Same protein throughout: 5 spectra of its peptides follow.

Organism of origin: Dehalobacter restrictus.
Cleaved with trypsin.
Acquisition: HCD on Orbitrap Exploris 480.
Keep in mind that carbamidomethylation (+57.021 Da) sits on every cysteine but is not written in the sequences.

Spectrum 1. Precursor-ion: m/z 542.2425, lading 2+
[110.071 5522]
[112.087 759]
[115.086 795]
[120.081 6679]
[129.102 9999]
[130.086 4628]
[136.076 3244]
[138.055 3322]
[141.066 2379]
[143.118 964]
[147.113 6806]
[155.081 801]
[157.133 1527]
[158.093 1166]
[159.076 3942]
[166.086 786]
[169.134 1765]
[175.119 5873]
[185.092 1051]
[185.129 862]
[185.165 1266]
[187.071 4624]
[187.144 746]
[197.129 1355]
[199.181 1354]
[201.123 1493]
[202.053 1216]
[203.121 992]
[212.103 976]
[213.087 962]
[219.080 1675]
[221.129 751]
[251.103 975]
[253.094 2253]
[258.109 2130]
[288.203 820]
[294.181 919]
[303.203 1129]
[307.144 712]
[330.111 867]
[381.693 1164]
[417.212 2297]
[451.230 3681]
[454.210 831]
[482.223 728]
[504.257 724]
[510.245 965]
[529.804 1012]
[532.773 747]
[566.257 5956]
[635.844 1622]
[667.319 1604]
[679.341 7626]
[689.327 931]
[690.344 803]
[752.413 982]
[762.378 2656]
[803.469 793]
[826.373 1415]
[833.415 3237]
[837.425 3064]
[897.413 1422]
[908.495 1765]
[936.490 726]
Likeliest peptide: GEAM(+15.99)LDFER (confident, 99%)
Matched peaks: 679.341 [y5+] | 120.081 [imm F] | 566.257 [y4+] | 175.119 [y1+] | 187.071 [b2+] | 159.076 [a2+] | 451.230 [y3+] | 833.415 [y7-CH4SO+] | 762.378 [y6-CH4SO+] | 258.109 [b3+] | 897.413 [y7+] | 826.373 [y6+] | 158.093 [y1-NH3+] | 510.245 [precursor-CH4SO++] | 112.087 [imm R-NH3]

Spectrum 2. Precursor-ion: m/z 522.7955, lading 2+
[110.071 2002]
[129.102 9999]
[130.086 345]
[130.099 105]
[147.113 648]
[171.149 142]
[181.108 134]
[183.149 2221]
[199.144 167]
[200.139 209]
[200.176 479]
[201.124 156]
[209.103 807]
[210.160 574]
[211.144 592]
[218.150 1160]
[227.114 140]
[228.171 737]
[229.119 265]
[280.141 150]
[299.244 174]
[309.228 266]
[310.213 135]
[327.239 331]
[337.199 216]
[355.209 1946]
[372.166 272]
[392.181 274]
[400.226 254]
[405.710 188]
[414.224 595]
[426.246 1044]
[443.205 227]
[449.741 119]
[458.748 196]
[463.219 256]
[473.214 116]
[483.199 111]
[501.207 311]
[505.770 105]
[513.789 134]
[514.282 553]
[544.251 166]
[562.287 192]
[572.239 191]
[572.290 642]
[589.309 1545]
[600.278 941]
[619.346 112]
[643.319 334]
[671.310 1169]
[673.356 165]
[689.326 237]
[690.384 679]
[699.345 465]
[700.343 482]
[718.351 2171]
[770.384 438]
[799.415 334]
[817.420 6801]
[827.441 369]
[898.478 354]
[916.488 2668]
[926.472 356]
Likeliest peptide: KVVEYAHAK (confident, 99%)
Matched peaks: 129.102 [y1-H2O+] | 817.420 [y7+] | 916.488 [y8+] | 718.351 [y6+] | 110.071 [imm H] | 355.209 [y3+] | 589.309 [y5+] | 218.150 [y2+] | 426.246 [y4+] | 209.103 [internal-AH] | 228.171 [b2+] | 690.384 [b6+] | 147.113 [y1+] | 414.224 [b7++] | 211.144 [b2-NH3+] | 210.160 [b2-H2O+] | 514.282 [precursor-NH3++] | 700.343 [y6-H2O+] | 200.176 [a2+] | 827.441 [b7+] | 898.478 [b8+] | 130.086 [y1-NH3+] | 799.415 [y7-H2O+] | 327.239 [b3+] | 501.207 [internal-EYAH] | 392.181 [internal-VEY] | 372.166 [internal-YAH] | 309.228 [b3-H2O+] | 229.119 [internal-VE] | 463.219 [internal-VEYA] | 443.205 [internal-YAHA] | 337.199 [y3-H2O+] | 200.139 [y2-H2O+] | 458.748 [y8++] | 405.710 [b7-NH3++] | 299.244 [a3+] | 199.144 [internal-VV] | 673.356 [b6-NH3+] | 201.124 [y2-NH3+] | 280.141 [internal-AHA] | 171.149 [internal-VV-CO] | 310.213 [b3-NH3+] | 181.108 [internal-AH-CO] | 513.789 [precursor-H2O++] | 449.741 [b8++] | 619.346 [b5+]

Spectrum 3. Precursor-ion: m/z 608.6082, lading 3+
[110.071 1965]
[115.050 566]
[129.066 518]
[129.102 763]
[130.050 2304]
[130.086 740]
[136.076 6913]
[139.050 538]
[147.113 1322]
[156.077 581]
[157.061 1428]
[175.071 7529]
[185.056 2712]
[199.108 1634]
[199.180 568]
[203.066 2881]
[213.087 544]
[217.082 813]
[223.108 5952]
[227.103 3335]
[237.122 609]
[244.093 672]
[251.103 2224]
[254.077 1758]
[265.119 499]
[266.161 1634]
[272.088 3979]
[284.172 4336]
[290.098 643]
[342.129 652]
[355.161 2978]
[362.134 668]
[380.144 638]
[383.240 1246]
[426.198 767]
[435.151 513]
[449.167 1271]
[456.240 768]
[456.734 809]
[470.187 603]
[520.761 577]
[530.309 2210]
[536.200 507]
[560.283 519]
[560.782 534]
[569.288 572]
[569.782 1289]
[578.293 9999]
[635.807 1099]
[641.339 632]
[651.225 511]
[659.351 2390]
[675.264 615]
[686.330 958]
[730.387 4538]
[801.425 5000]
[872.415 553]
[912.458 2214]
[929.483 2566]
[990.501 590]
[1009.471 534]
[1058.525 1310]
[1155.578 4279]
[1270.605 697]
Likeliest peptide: DSSYTDPEQAAEFVHK (confident, 99%)
Matched peaks: 578.293 [y10++] | 175.071 [a2+] | 136.076 [imm Y] | 223.108 [internal-SY-CO] | 801.425 [y7+] | 730.387 [y6+] | 284.172 [y2+] | 1155.578 [y10+] | 272.088 [b3-H2O+] | 227.103 [internal-PE] | 355.161 [internal-PEQ] | 203.066 [b2+] | 185.056 [b2-H2O+] | 929.483 [y8+] | 659.351 [y5+] | 251.103 [internal-SY] | 912.458 [y8-NH3+] | 530.309 [y4+] | 110.071 [imm H] | 199.108 [internal-PE-CO] | 266.161 [y2-H2O+] | 147.113 [y1+] | 1058.525 [y9+] | 569.782 [y10-NH3++] | 383.240 [y3+] | 635.807 [y11++] | 686.330 [y12++] | 217.082 [internal-TD] | 456.734 [y8-NH3++] | 456.240 [y8-H2O++] | 426.198 [internal-PEQA] | 129.102 [y1-H2O+] | 130.086 [y1-NH3+] | 1270.605 [y11+] | 362.134 [internal-YTD-H2O] | 342.129 [internal-DPE] | 290.098 [b3+] | 380.144 [internal-YTD] | 641.339 [y5-H2O+] | 237.122 [internal-YT-CO] | 470.187 [internal-DPEQ] | 520.761 [y9-H2O++] | 569.288 [y10-H2O++] | 213.087 [internal-DP] | 435.151 [b4-H2O+] | 651.225 [b6-H2O+] | 536.200 [b5-H2O+] | 265.119 [internal-YT]

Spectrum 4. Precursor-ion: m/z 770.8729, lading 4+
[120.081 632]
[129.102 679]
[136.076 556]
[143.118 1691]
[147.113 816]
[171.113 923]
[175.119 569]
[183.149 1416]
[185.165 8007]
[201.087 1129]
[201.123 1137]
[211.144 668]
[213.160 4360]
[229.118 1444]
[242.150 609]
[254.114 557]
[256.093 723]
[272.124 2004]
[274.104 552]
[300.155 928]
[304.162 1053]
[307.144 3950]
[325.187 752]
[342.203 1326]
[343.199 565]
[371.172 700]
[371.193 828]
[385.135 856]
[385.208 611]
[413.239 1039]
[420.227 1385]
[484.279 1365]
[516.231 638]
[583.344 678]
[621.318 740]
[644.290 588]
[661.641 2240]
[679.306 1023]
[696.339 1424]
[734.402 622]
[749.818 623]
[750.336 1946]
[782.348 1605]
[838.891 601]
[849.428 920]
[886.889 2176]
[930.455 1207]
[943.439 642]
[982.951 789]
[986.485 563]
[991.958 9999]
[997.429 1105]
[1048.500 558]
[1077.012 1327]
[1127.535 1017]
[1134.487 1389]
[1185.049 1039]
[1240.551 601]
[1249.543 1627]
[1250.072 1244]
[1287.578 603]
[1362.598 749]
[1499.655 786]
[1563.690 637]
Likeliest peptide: LVEAAVEDTGLPICLHLDHGEDFEICK (confident, 99%)
Matched peaks: 991.958 [y16++] | 185.165 [a2+] | 213.160 [b2+] | 307.144 [y2+] | 661.641 [y16+++] | 886.889 [y14++] | 272.124 [internal-EAA] | 750.336 [y12++] | 143.118 [internal-AV-CO] | 229.118 [internal-VE] | 696.339 [y5+] | 183.149 [internal-LP-CO] | 1134.487 [y9+] | 420.227 [y3+] | 484.279 [b5+] | 1077.012 [y18++] | 342.203 [b3+] | 201.123 [internal-VE-CO] | 201.087 [internal-EA] | 997.429 [y8+] | 413.239 [b4+] | 1185.049 [y20++] | 679.306 [y5-NH3+] | 1127.535 [y19++] | 300.155 [internal-VEA] | 171.113 [internal-AV] | 371.193 [internal-VEAA] | 147.113 [y1+] | 982.951 [y16-H2O++] | 1499.655 [y12+] | 1362.598 [y11+] | 621.318 [internal-PICLH] | 256.093 [internal-DTG-H2O] | 371.172 [internal-PIC] | 129.102 [y1-H2O+] | 583.344 [b6+] | 211.144 [internal-LP] | 943.439 [y15++] | 120.081 [imm F] | 734.402 [internal-PICLHL] | 242.150 [internal-AAV] | 1048.500 [y17++] | 254.114 [internal-EAA-H2O] | 274.104 [internal-DTG]

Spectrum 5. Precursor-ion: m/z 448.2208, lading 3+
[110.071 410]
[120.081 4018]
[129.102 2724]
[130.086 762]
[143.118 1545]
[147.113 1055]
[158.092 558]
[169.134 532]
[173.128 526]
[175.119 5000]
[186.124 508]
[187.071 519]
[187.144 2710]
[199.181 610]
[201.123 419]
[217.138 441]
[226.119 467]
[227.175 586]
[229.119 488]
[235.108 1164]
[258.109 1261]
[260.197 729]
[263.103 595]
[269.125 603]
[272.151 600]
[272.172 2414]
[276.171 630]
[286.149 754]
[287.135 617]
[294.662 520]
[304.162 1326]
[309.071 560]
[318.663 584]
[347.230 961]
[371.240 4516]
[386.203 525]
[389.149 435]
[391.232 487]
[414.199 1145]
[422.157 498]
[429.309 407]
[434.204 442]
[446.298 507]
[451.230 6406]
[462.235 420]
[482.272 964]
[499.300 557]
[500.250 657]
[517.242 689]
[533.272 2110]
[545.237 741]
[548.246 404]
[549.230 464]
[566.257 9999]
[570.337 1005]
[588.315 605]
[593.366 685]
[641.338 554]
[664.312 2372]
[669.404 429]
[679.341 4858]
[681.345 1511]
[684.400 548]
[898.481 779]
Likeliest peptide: FKGEAMLDFER (confident, 98%)
Matched peaks: 566.257 [y4+] | 451.230 [y3+] | 175.119 [y1+] | 679.341 [y5+] | 120.081 [imm F] | 664.312 [b6+] | 533.272 [b5+] | 304.162 [y2+] | 258.109 [internal-GEA] | 235.108 [internal-DF-CO] | 286.149 [y2-H2O+] | 276.171 [b2+] | 287.135 [y2-NH3+] | 263.103 [internal-DF] | 158.092 [y1-NH3+] | 386.203 [internal-KGEA] | 187.071 [internal-GE] | 186.124 [internal-KG] | 229.119 [internal-LD] | 226.119 [y3++] | 549.230 [y4-NH3+] | 434.204 [y3-NH3+] | 389.149 [internal-GEAM] | 462.235 [b4+] | 201.123 [internal-LD-CO] | 548.246 [y4-H2O+]

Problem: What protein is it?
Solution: Class II fructose-1,6-bisphosphate aldolase (fba, A0A857DMQ4).

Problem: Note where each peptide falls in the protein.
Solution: LVEAAVEDTGLPICLHLDHGEDFEICK (64-90), KVVEYAHAK (118-126), DSSYTDPEQAAEFVHK (150-165), FKGEAMLDFER (184-194), GEAMLDFER (186-194).

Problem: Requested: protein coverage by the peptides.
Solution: Out of 308 residues, 63; that is 20%.